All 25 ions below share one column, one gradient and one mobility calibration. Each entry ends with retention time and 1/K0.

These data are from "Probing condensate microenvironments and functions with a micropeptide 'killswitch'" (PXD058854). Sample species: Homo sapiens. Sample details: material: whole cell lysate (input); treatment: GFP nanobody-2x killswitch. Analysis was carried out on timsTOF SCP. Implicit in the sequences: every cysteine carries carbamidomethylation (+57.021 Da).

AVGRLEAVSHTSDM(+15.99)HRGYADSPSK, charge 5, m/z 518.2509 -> 1/K0 0.836, RT 14.9 min
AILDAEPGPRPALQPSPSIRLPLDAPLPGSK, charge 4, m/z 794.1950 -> 1/K0 1.030, RT 48.3 min
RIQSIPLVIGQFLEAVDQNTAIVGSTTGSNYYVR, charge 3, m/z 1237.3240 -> 1/K0 1.172, RT 63.6 min
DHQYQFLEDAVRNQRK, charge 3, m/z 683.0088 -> 1/K0 0.925, RT 28.8 min
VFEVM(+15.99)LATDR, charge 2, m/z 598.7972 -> 1/K0 0.913, RT 34.3 min
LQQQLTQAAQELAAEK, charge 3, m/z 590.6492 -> 1/K0 0.863, RT 37.8 min
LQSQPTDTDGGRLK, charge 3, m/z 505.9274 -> 1/K0 0.831, RT 13.6 min
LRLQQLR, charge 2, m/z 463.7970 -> 1/K0 0.842, RT 20.7 min
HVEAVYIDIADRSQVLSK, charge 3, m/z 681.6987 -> 1/K0 0.978, RT 36.7 min
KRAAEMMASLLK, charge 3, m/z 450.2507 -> 1/K0 0.795, RT 30.2 min
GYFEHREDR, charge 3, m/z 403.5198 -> 1/K0 0.717, RT 12.0 min
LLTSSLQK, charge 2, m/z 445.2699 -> 1/K0 0.797, RT 21.0 min
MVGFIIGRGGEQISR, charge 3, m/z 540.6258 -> 1/K0 0.821, RT 35.7 min
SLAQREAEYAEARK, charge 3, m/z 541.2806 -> 1/K0 0.829, RT 16.1 min
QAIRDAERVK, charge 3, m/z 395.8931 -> 1/K0 0.711, RT 11.3 min
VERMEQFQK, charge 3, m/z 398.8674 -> 1/K0 0.733, RT 15.0 min
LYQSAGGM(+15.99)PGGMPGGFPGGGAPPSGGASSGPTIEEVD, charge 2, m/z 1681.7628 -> 1/K0 1.422, RT 42.4 min
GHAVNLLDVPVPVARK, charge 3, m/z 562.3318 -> 1/K0 0.868, RT 37.9 min
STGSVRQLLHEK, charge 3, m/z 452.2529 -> 1/K0 0.740, RT 18.8 min
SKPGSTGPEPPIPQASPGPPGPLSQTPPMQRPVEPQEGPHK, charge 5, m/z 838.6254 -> 1/K0 1.061, RT 34.4 min
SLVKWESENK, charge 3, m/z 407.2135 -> 1/K0 0.737, RT 20.7 min
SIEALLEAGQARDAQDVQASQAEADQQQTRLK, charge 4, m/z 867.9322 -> 1/K0 1.077, RT 37.5 min
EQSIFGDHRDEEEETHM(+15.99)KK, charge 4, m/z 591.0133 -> 1/K0 0.830, RT 14.6 min
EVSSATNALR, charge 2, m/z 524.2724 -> 1/K0 0.857, RT 16.2 min
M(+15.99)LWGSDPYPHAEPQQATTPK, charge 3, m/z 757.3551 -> 1/K0 0.989, RT 29.5 min